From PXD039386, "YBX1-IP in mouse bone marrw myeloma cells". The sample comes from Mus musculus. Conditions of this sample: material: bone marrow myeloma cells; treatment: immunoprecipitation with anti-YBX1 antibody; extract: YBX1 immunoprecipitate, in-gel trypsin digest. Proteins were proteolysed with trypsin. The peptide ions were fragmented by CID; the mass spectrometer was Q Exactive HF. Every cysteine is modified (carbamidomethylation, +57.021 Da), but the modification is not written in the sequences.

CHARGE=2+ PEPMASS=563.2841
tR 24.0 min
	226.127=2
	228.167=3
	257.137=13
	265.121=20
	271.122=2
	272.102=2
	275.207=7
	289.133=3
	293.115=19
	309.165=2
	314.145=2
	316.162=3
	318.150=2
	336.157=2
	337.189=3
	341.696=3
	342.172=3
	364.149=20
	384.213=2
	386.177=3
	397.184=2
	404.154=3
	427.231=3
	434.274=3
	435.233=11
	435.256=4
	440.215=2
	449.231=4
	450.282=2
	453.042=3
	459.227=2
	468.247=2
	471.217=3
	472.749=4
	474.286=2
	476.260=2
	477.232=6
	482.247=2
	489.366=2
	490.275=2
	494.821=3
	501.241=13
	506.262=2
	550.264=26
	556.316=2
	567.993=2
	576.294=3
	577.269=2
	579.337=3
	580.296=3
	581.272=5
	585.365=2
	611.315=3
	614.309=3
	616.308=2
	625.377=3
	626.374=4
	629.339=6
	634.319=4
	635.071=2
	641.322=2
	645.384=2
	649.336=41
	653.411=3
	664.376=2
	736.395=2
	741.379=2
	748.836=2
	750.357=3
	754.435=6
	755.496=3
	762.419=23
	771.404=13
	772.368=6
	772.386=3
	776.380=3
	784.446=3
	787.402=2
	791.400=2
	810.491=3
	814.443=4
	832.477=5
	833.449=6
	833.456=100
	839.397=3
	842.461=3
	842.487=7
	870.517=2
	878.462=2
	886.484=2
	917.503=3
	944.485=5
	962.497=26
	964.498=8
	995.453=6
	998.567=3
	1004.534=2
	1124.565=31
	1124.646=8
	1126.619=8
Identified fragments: {"265.121": "a2", "293.115": "b2", "316.162": "y5-H2O 2+", "336.157": "a3", "364.149": "b3", "459.227": "b4-H2O", "472.749": "y8-H2O 2+", "477.232": "b4", "649.336": "y5", "762.419": "y6", "833.456": "y7", "944.485": "y8-H2O", "962.497": "y8"}
Possible peptides:
* YEALENKMK: 90%
Bond coverage: 4 of 8 | Measured neutral mass: 1124.554 Da | Residues whose order the peaks leave open: E5-K9